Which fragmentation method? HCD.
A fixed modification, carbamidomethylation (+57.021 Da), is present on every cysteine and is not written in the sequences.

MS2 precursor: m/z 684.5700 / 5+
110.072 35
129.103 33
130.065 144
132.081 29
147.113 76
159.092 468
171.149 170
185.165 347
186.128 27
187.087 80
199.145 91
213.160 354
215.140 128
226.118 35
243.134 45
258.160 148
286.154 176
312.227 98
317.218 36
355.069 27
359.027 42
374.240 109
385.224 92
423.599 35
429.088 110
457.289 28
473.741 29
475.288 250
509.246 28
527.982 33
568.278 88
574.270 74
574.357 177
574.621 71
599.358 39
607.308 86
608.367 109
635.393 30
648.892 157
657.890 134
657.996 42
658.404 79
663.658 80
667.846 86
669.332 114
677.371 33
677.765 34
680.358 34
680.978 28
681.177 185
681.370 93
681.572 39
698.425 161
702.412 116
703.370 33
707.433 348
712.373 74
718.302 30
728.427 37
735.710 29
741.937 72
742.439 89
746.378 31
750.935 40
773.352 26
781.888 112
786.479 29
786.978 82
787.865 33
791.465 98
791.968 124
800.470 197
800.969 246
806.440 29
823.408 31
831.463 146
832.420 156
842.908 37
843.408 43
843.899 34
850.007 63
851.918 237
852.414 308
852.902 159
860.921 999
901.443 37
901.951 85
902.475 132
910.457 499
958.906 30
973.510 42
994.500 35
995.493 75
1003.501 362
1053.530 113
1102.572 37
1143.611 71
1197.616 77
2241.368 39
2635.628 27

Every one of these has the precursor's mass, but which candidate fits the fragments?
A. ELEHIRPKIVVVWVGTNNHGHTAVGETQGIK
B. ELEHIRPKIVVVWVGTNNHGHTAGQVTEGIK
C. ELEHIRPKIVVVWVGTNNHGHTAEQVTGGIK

Choose C, ELEHIRPKIVVVWVGTNNHGHTAEQVTGGIK.

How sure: 99%
Peak assignments:
imm H: 110.07
y1-H2O+: 129.10
y1+: 147.11
imm W: 159.09
internal VV-CO: 171.15
internal IV-CO: 185.17
internal VV: 199.15
internal IV: 213.16
a2+: 215.14
b2+: 243.13
internal VW-CO: 258.16
internal VW: 286.15
internal IVV: 312.23
y3+: 317.22
y4+: 374.24
internal VVW: 385.22
y5+: 475.29
y6+: 574.36
b10-H2O++: 599.36
y18+++: 607.31
b10++: 608.37
b11-H2O++: 648.89
b11++: 657.89
y13++: 667.85
y19+++: 669.33
precursor-H2O^5: 680.98
precursor-NH3^5: 681.18
b12-H2O++: 698.43
y7+: 702.41
b12++: 707.43
y15++: 781.89
b13-H2O++: 791.47
b13-NH3++: 791.97
b13++: 800.47
b13++ iso1: 800.97
y16-H2O++: 823.41
y8+: 831.46
y16++: 832.42
b14++: 850.01
y17-H2O++: 851.92
y17-NH3++: 852.41
y17++: 860.92
y18-H2O++: 901.44
y18-NH3++: 901.95
y18++: 910.46
y19-H2O++: 994.50
y19++: 1003.50
y21++: 1102.57
y12+: 1197.62